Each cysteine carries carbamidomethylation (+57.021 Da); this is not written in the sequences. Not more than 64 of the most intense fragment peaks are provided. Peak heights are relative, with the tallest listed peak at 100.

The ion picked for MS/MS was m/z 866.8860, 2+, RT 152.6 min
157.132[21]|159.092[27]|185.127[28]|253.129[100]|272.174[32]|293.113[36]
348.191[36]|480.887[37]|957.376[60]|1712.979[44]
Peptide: ALYGWECSARCGFR
Reliability: 60%
Not ruled out: none of these - 40%
Observed mass: 1731.757 Da
Labelled peaks:
185.127: b2
348.191: b3
157.132: a2
159.092: W immonium

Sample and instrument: Species sampled: Pseudomonas aeruginosa PAO1. Digestion was done with trypsin. Analysis was carried out on Q Exactive.